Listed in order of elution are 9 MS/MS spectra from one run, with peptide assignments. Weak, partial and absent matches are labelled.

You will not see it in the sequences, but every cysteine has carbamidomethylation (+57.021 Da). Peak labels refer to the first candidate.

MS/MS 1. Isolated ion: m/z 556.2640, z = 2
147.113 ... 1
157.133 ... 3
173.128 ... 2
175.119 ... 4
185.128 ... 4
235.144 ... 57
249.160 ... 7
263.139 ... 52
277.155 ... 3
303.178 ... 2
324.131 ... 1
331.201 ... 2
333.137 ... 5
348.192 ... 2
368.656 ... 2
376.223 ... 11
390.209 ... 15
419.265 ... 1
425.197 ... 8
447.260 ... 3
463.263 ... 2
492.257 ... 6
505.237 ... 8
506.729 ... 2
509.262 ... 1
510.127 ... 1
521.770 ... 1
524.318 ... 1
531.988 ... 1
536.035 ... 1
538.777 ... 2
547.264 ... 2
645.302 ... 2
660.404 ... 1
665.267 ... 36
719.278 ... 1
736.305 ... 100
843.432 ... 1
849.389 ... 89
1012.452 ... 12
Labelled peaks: [(147.113, "y1 +K"), (376.223, "y4 +TGA"), (736.305, "b7"), (719.278, "b7-NH3"), (547.264, "p-H2O²⁺")]
Likeliest peptide: CFSQGVGTGAK
Probability correct: 25%
Not ruled out: VFTMGAENSR, 10%
Precursor neutral mass: 1110.513 Da

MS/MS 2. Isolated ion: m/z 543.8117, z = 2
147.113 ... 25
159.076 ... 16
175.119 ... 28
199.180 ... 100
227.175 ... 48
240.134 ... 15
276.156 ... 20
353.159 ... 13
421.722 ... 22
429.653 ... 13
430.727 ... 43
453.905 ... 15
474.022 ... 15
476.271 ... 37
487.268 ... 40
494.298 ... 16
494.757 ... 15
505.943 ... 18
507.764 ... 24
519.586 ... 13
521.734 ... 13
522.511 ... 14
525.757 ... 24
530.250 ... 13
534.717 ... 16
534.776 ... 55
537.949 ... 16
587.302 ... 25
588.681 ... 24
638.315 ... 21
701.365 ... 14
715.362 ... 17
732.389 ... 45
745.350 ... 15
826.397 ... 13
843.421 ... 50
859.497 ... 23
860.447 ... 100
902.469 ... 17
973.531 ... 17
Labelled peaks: [(147.113, "y1 +K"), (276.156, "y2 +E"), (476.271, "y4 +SI"), (732.389, "y6 +QQ"), (860.447, "y7 +Q"), (430.727, "y7²⁺"), (973.531, "y8 +L"), (487.268, "y8²⁺"), (227.175, "b2 +LL"), (587.302, "y5-NH3"), (715.362, "y6-NH3"), (843.421, "y7-NH3"), (421.722, "y7-H2O²⁺"), (199.180, "a2")]
Likeliest peptide: LLQQQSIEK
Probability correct: 99%
Not ruled out: n/a
Calculated mass: 1085.6081 Da
Backbone bonds with an ion: 6 of 8
From protein: Tetratricopeptide repeat-containing protein (TGME49_255340, A0A125YQ18)
Precursor neutral mass: 1085.609 Da

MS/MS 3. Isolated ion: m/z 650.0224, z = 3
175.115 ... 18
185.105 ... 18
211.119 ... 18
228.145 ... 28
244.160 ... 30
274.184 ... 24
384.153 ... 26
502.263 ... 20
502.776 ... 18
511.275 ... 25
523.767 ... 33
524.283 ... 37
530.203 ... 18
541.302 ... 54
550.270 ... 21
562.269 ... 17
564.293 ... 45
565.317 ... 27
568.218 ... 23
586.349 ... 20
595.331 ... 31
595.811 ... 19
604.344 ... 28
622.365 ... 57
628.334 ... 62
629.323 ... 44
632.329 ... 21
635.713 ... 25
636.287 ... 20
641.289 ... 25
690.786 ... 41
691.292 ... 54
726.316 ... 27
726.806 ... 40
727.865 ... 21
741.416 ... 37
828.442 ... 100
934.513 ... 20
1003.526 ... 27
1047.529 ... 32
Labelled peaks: [(541.302, "y5"), (628.334, "y6 +S"), (741.416, "y7 +L"), (828.442, "y8 +S"), (228.145, "b2 +AR"), (622.365, "b6"), (934.513, "b10"), (511.275, "b11²⁺ +S"), (211.119, "b2-NH3"), (1003.526, "b11-H2O"), (502.263, "b11-H2O²⁺"), (595.331, "b13-H2O²⁺"), (595.811, "b13-NH3²⁺")]
Likeliest peptide: ARPPLSPSAGSVSLSPEAPK
Probability correct: 90%
Not ruled out: n/a
Calculated mass: 1947.0425 Da
Backbone bonds with an ion: 8 of 19
From protein: Chorein N-terminal domain-containing protein (TGME49_291180, S8F0C5)
Precursor neutral mass: 1947.045 Da

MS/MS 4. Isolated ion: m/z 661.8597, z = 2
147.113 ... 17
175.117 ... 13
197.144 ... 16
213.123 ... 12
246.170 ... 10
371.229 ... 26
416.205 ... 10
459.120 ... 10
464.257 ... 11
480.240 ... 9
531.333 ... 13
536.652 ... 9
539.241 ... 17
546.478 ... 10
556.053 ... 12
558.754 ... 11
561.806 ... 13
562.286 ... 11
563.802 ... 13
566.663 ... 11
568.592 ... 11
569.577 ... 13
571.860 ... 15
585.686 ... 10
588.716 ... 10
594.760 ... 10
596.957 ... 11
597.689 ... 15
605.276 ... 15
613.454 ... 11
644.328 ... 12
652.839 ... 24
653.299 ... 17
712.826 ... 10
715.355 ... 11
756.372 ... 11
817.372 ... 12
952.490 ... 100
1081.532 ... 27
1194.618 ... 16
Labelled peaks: [(175.117, "y1 +R"), (464.257, "y4 +AFA"), (756.372, "y6 +YE"), (952.490, "y8 +PV"), (1081.532, "y9 +E"), (1194.618, "y10 +L"), (371.229, "b3 +KLE")]
Likeliest peptide: KLEPVYEAFAR
Probability correct: 99%
Not ruled out: n/a
Calculated mass: 1321.7030 Da
Backbone bonds with an ion: 6 of 10
From protein: protein disulfide-isomerase (TGME49_238040, S8GGD3)
Precursor neutral mass: 1321.705 Da

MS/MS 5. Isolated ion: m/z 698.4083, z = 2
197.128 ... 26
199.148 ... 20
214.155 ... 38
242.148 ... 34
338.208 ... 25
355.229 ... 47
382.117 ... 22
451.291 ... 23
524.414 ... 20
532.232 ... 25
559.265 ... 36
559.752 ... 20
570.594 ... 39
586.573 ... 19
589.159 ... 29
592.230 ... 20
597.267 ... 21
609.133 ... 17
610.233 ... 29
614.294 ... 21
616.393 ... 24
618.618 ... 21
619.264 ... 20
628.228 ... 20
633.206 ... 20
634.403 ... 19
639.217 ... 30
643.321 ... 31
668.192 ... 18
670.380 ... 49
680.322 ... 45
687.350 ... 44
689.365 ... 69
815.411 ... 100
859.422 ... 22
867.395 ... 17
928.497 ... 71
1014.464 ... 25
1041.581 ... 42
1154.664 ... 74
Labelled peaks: [(687.350, "y5"), (815.411, "y6 +Q"), (928.497, "y7 +L"), (1041.581, "y8 +L"), (1154.664, "y9 +L"), (242.148, "b2 +QL"), (355.229, "b3 +L"), (338.208, "b3-NH3"), (451.291, "b4-NH3"), (214.155, "a2")]
Likeliest peptide: QLLLLQQQQQR
Probability correct: 99%
Not ruled out: n/a
Calculated mass: 1394.7994 Da
Backbone bonds with an ion: 5 of 10
From protein: Tetratricopeptide repeat-containing protein (TGME49_287480, S8GH21)
Precursor neutral mass: 1394.802 Da

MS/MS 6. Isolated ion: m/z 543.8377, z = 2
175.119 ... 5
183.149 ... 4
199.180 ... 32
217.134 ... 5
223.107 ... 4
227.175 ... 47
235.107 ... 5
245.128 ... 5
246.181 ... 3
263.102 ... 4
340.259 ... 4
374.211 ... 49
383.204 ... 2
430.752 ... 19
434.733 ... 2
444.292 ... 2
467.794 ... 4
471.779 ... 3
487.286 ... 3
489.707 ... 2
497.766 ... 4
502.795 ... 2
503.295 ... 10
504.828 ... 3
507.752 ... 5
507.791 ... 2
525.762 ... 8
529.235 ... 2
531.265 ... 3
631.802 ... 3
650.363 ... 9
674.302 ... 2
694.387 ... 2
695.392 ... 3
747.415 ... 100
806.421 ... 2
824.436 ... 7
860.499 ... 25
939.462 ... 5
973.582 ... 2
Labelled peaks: [(175.119, "y1 +R"), (503.295, "y5"), (650.363, "y6 +F"), (747.415, "y7 +P"), (374.211, "y7²⁺"), (860.499, "y8 +L"), (430.752, "y8²⁺"), (973.582, "y9 +L"), (227.175, "b2 +LL"), (340.259, "b3 +L"), (199.180, "a2"), (217.134, "int(PF-CO)"), (245.128, "int(PF)")]
Likeliest peptide: LLLPFGALSR
Probability correct: 99%
Not ruled out: n/a
Calculated mass: 1085.6597 Da
Backbone bonds with an ion: 6 of 9
From protein: AP2 domain transcription factor AP2XII-8 (AP2XII8, S8ESC0)
Precursor neutral mass: 1085.661 Da

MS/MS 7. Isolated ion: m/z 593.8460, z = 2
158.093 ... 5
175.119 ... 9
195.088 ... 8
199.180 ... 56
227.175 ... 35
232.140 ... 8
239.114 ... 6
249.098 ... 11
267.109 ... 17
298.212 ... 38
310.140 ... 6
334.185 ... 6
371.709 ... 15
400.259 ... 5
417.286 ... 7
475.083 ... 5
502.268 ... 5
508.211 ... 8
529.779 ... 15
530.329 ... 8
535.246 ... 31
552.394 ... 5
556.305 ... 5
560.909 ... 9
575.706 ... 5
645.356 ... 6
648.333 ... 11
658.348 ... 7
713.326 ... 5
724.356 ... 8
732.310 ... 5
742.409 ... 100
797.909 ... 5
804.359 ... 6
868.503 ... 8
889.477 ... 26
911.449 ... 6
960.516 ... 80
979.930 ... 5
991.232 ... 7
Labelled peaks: [(175.119, "y1 +R"), (530.329, "y4 +LLE"), (645.356, "y5 +D"), (742.409, "y6 +P"), (371.709, "y6²⁺"), (889.477, "y7 +F"), (960.516, "y8 +A"), (227.175, "b2 +LL"), (298.212, "b3 +A"), (158.093, "y1-NH3"), (199.180, "a2")]
Likeliest peptide: LLAFPDLLER
Probability correct: 99%
Not ruled out: n/a
Calculated mass: 1185.6758 Da
Backbone bonds with an ion: 6 of 9
From protein: ATPase ASNA1 homolog (TGME49_231190, A0A125YT96)
Precursor neutral mass: 1185.677 Da

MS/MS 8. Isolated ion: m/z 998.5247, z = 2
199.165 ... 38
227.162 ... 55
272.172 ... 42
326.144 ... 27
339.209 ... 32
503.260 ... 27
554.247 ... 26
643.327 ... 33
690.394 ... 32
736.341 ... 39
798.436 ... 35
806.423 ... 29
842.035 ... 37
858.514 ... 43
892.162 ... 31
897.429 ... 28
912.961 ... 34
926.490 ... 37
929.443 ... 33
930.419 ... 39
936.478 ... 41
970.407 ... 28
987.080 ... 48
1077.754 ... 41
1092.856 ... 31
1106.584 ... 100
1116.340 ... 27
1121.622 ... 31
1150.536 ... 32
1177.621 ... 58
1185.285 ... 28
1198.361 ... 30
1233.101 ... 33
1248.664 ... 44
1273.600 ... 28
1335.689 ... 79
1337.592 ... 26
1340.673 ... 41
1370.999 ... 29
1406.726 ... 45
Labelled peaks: [(272.172, "y2 +PR"), (936.478, "y8"), (1106.584, "y10 +GL"), (1177.621, "y11 +A"), (1248.664, "y12 +A"), (1335.689, "y13 +S"), (1406.726, "y14 +A")]
Likeliest peptide: LLESFASAAGLSLSTFEPR
Probability correct: 90%
Not ruled out: n/a
Calculated mass: 1995.0313 Da
Backbone bonds with an ion: 7 of 18
From protein: SWI2/SNF2 ISWI-like (AT hook) (TGME49_273870, S8F5C2)
Precursor neutral mass: 1995.035 Da

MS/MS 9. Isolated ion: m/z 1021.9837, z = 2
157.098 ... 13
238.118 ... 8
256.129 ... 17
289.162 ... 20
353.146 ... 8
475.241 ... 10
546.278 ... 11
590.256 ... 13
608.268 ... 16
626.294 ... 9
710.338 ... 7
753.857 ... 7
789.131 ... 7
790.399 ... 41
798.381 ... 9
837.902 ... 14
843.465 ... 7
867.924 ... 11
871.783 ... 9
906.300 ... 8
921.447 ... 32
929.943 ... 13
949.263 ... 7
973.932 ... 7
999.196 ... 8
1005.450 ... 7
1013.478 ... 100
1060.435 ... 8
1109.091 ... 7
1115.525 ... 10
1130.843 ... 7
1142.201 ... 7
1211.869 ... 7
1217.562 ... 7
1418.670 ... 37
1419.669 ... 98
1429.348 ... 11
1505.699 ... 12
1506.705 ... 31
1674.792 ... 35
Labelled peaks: [(289.162, "y3 +GGR"), (475.241, "y4 +W"), (546.278, "y5 +A"), (790.399, "y7 +PF"), (921.447, "y8 +M"), (1418.670, "y12"), (1505.699, "y13 +S"), (353.146, "b4-NH3"), (608.268, "b7-NH3"), (1005.450, "b10-H2O"), (238.118, "int(SPA-H2O)"), (256.129, "int(SPA)")]
Likeliest peptide: QGPSPASPWDVMPFAWGGR
Probability correct: 90%
Not ruled out: n/a
Calculated mass: 2041.9469 Da
Backbone bonds with an ion: 7 of 18
From protein: Heat shock protein HSP28 (HSP28, S8F5A4)
Precursor neutral mass: 2041.953 Da

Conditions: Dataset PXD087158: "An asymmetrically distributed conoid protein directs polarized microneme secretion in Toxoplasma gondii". Biological source: Toxoplasma gondii ME49. Biotinylated proteins enriched on streptavidin magnetic beads, separated by SDS-PAGE, in-gel reduced, alkylated and trypsin-digested; peptides analysed by LC-MS/MS on Orbitrap Astral and Orbitrap Eclipse. The sample: extract: streptavidin enrichment of biotinylated proteins, in-gel tryptic digest. The digest was prepared with trypsin.